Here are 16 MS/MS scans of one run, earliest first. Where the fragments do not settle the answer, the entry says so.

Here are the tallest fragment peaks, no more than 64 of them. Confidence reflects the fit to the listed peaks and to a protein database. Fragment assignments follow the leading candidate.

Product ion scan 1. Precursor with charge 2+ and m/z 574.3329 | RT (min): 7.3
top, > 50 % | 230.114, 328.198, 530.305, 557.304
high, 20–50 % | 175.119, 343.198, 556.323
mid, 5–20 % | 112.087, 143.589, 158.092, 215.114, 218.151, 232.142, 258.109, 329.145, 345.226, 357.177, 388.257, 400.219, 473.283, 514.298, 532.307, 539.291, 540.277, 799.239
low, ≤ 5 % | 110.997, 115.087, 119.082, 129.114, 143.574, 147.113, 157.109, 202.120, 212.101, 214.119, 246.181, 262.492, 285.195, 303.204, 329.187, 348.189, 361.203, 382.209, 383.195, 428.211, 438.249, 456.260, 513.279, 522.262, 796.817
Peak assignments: no ion series assigned
Top candidate: unidentified
Observed mass: 1146.651 Da

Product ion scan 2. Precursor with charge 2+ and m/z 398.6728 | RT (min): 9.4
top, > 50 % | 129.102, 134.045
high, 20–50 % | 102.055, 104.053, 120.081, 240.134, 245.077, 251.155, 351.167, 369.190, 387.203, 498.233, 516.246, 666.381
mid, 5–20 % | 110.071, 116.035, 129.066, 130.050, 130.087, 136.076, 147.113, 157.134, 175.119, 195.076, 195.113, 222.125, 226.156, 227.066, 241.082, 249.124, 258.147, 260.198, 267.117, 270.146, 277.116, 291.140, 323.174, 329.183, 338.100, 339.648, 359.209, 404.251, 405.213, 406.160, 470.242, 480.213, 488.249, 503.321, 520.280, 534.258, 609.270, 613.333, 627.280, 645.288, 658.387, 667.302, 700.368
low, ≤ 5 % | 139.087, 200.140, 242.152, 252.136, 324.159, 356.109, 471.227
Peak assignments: no ion series assigned
Top candidate: no peptide assigned
Observed mass: 795.331 Da

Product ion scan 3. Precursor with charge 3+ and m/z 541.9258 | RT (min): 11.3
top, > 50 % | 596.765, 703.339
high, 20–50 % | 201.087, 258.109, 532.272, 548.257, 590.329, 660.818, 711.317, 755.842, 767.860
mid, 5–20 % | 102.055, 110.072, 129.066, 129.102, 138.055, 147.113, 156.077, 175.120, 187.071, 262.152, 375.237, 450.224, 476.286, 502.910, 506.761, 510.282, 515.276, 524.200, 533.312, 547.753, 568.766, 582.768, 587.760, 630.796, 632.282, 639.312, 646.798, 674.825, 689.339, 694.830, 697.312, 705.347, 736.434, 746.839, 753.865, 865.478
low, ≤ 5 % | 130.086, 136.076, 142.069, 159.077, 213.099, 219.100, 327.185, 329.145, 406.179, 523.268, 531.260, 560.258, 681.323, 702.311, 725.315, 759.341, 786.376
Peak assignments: no ion series assigned
Top candidate: unidentified
Observed mass: 1622.756 Da

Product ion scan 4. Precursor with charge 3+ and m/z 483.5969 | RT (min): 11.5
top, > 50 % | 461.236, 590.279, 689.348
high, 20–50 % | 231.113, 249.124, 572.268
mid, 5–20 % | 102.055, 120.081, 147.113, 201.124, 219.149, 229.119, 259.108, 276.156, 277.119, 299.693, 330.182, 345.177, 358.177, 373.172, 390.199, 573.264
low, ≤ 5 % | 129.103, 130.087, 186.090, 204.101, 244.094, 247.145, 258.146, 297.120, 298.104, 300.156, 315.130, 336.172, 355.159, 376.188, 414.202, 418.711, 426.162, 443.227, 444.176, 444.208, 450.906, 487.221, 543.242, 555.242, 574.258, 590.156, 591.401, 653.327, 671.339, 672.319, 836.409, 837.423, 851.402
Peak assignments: no ion series assigned
Top candidate: no confident match
Observed mass: 1447.769 Da
Some peaks fit a peptide that may have been co-isolated: EFVEANEK (2+), giving y1 (147.113); y2 (276.156); b2 (277.119); b3 (376.188); y3 (390.199); y4 (461.236); y5 (590.279); y6 (689.348); y7 (836.409)

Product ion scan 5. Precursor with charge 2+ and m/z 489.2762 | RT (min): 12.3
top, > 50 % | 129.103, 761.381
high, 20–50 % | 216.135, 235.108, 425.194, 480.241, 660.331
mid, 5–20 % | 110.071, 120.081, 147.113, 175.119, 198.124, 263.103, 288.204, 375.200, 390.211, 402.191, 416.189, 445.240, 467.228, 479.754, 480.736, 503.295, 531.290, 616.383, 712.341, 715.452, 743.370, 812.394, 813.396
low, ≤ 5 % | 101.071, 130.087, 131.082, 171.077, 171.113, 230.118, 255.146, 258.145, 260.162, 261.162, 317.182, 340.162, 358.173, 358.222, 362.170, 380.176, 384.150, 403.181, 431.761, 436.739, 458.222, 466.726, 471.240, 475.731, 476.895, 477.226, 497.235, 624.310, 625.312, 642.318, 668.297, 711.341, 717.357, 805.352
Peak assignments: y1-H2O (129.103); a2 (235.108); y5 (616.383); b2 (263.103); y6 (715.452); y4 (503.295); immonium F (120.081); y1 (147.113); y3 (375.200); y7^2 (431.761); b3 (362.170); y6^2 (358.222); y3-NH3 (358.173); y1-NH3 (130.087)
Top candidate: DFVIKNNK (prob. 95%)
Matched intensity: 30%; Observed mass: 976.538 Da; Residues the ladder does not order: none
Further peaks fit a co-eluting peptide: QSADLHTSSFSQR (3+), giving y1 (175.119); y3 (390.211); y5 (624.310); y6 (711.341); y7 (812.394)

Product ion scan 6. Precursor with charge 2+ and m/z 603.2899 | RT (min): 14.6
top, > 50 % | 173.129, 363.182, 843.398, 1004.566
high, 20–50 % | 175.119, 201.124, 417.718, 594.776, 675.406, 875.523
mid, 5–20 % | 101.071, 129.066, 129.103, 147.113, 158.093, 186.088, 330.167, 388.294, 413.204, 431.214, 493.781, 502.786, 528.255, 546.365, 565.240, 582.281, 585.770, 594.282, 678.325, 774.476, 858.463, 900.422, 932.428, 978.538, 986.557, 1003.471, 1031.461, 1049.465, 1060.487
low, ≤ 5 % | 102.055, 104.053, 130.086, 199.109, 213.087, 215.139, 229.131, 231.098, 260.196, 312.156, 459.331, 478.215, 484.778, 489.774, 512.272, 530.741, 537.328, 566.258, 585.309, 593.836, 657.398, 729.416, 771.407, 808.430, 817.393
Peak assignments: no ion series assigned
Top candidate: unidentified
Observed mass: 1204.565 Da
Some peaks fit a peptide that may have been co-isolated: SIETVESAKLK (2+), giving y1 (147.113); b2 (201.124); y2 (260.196); b3 (330.167); y3 (388.294); b4 (431.214); y4 (459.331); y6 (675.406); y7 (774.476); b8 (817.393); y8 (875.523); y9 (1004.566)

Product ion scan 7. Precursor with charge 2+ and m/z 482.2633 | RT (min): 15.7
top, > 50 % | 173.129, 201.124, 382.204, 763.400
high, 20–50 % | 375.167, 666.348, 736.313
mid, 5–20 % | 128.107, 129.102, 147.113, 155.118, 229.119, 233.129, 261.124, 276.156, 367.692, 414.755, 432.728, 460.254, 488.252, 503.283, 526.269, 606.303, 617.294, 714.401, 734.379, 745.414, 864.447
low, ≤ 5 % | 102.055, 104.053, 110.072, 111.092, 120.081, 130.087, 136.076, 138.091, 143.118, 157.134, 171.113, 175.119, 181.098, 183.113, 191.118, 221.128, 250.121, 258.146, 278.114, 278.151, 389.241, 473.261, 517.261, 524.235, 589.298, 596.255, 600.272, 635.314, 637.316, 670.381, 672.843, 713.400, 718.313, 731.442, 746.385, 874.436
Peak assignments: y6 (763.400); y6^2 (382.204); b2 (201.124); a2 (173.129); y5 (666.348); int(PYN) (375.167); y4 (503.283); y1-H2O (129.102); int(PYNI) (488.252); y1 (147.113); int(PYNIE) (617.294); int(PY-CO) (233.129); y7^2 (432.728); int(PY) (261.124); y7 (864.447); y2 (276.156); y1-NH3 (130.087); y3 (389.241); parent-H2O^2 (473.261); immonium Y (136.076); b2-H2O (183.113); y2-H2O (258.146); int(YN) (278.114); int(YN-CO) (250.121); immonium E (102.055)
Top candidate: VTPYNIEK (prob. 99%)
Matched intensity: 70%; Observed mass: 962.512 Da; Residues the ladder does not order: none

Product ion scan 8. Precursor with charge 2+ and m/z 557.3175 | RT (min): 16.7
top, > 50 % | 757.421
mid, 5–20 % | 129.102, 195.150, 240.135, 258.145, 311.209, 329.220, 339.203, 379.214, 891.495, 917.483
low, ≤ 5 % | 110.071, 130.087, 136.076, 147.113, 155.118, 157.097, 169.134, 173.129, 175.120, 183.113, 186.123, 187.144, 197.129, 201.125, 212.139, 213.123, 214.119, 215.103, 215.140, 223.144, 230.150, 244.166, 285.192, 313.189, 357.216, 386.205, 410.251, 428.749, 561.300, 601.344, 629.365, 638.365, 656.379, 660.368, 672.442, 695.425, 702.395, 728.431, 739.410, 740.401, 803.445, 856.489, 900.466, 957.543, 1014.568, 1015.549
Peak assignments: b3-H2O (240.135); b3 (258.145); y1-H2O (129.102); y10 (1014.568); a2 (173.129); y8 (856.489); y1 (147.113); y7 (728.431); b4 (386.205); a3 (230.150); y1-NH3 (130.087); b2-H2O (183.113); y8^2 (428.749); b2 (201.125)
Top candidate: VTGQPGEAVKK (prob. 65%); none of these (prob. 35%)
Observed mass: 1112.620 Da

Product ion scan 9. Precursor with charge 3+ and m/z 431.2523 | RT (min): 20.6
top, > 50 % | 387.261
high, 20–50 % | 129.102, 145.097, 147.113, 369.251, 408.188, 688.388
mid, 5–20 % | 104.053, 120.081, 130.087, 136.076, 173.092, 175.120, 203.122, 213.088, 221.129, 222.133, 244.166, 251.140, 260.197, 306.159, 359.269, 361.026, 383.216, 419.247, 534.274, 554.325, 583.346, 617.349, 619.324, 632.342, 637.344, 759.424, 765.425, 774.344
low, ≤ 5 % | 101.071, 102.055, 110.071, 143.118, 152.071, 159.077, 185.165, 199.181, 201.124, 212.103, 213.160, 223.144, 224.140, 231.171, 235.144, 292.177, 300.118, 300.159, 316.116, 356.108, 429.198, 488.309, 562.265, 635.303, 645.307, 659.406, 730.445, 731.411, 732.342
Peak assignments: no ion series assigned
Top candidate: unknown
Observed mass: 1290.735 Da

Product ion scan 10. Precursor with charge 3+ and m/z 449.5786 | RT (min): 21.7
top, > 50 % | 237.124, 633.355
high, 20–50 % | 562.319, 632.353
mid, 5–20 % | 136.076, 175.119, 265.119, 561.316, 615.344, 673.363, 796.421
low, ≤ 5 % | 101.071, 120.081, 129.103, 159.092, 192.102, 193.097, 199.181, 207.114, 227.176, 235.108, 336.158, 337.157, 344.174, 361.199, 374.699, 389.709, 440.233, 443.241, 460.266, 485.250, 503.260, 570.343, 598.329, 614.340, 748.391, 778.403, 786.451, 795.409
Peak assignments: no ion series assigned
Top candidate: unassigned
Observed mass: 1345.714 Da
Some peaks fit a peptide that may have been co-isolated: TYATVWR (2+), giving y1 (175.119); b2 (265.119); b3 (336.158); y2 (361.199); y3 (460.266); y4 (561.316); y5 (632.353); y6 (795.409)

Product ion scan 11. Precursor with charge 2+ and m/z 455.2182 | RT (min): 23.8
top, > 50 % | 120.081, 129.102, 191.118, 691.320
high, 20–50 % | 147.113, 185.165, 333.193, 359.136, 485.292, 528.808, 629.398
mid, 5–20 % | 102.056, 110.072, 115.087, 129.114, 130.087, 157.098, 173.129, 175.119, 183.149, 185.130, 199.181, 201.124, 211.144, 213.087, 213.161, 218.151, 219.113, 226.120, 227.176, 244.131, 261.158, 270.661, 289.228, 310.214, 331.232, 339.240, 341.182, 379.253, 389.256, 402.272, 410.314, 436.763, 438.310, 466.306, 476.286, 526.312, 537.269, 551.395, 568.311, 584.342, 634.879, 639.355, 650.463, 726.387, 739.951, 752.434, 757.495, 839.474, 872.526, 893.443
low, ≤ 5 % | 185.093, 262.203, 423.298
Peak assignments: no ion series assigned
Top candidate: no reliable match
Observed mass: 908.422 Da
Some peaks fit a peptide that may have been co-isolated: LVKPLVLSPDKGAVALAK (4+), giving y1 (147.113); b2 (213.161); y2 (218.151); y3 (331.232); y4 (402.272); b4 (438.310); b5 (551.395); y7 (629.398); b6 (650.463); y8 (757.495); y9 (872.526)

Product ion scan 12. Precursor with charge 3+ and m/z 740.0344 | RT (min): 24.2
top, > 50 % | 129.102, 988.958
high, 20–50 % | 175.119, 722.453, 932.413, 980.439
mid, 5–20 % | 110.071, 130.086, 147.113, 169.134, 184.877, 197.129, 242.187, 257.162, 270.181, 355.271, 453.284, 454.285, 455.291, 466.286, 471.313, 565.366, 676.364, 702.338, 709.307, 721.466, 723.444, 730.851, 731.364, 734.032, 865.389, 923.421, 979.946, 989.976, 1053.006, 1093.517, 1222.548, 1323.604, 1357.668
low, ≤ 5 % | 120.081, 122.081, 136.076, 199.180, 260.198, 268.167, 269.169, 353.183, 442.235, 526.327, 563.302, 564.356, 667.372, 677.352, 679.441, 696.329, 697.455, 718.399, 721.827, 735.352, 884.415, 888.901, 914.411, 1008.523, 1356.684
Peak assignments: no ion series assigned
Top candidate: unidentified
Observed mass: 2217.081 Da

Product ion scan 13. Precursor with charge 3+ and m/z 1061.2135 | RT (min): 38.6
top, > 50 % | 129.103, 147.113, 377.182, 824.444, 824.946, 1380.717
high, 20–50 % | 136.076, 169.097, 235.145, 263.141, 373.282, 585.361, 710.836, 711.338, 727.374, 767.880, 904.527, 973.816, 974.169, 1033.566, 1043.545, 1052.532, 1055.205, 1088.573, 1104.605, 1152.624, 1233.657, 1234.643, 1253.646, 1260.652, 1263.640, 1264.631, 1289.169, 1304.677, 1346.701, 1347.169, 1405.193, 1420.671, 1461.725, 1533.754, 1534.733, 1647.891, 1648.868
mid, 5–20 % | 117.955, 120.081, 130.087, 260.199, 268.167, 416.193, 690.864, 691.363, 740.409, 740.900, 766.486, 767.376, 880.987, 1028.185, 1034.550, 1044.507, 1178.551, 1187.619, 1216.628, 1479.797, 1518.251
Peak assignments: no ion series assigned
Top candidate: unassigned
Observed mass: 3180.619 Da
Some peaks fit a peptide that may have been co-isolated: VYNLDGSEKGDIELPAVFEAEYRPDLIK (3+), giving y1 (147.113); y2 (260.199); b2 (263.141); y3 (373.282); b3 (377.182); y5 (585.361); y7 (904.527); y8 (1033.566); y9 (1104.605); y11 (1380.717)

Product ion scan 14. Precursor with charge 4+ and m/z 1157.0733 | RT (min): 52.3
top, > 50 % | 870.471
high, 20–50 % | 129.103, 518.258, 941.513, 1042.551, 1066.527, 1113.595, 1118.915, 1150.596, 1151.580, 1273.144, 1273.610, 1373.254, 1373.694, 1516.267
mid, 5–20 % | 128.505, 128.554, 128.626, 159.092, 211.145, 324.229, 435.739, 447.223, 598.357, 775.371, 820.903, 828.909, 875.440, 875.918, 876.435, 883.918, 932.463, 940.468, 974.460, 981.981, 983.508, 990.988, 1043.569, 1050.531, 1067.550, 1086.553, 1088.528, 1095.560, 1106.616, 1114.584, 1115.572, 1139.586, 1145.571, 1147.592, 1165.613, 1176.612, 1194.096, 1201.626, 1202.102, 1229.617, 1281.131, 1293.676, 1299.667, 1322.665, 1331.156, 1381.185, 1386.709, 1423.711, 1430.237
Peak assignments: no ion series assigned
Top candidate: no reliable match
Observed mass: 4624.264 Da

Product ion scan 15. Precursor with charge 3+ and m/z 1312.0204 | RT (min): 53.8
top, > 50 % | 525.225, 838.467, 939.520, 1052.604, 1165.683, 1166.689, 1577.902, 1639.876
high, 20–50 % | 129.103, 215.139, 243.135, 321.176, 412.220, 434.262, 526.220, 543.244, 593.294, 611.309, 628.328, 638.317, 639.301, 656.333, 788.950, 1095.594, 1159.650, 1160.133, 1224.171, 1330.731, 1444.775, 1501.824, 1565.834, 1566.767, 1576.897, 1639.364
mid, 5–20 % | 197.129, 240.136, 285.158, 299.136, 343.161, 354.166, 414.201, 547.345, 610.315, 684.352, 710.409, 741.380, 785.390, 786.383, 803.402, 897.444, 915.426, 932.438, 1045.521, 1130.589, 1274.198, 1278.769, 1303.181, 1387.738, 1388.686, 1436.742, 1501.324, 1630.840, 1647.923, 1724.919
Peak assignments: no ion series assigned
Top candidate: no reliable match
Observed mass: 3933.039 Da
Some peaks fit a peptide that may have been co-isolated: ELENGIFEINDLVEKPTVEDAPSNLIITGAYLLSSK (3+), giving b2 (243.135); y3 (321.176); y4 (434.262); b5 (543.244); y5 (547.345); y6 (710.409); y8 (838.467); b8 (932.438); y9 (939.520); b9 (1045.521); y10 (1052.604); y11 (1165.683); y12 (1278.769); y15 (1576.897); y16 (1647.923)

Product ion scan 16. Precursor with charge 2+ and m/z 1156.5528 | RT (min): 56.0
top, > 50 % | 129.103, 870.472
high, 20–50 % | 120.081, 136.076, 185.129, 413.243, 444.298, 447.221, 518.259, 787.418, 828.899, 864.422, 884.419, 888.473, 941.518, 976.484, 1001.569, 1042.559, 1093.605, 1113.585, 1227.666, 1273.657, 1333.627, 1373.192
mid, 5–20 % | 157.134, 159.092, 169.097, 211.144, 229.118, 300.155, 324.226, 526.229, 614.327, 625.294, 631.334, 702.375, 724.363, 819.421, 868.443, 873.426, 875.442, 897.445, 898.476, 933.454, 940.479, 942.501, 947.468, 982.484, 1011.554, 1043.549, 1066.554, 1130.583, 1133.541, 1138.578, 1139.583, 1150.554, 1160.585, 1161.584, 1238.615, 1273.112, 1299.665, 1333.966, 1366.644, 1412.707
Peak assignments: no ion series assigned
Top candidate: unknown
Observed mass: 2311.091 Da

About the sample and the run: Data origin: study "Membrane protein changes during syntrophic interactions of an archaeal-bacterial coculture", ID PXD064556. Species in the dataset: Nitratidesulfovibrio vulgaris str. Hildenborough and Methanococcus maripaludis S2. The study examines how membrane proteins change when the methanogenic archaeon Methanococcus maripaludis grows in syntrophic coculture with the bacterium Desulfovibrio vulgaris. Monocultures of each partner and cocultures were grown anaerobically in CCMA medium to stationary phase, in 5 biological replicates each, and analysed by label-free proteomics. Sample details: treatment: monoculture; material: whole cells; medium: CCMA medium, anaerobic, 37 °C; time: stationary phase. Digest: trypsin. Recorded with HCD fragmentation (instrument: Orbitrap Exploris 480).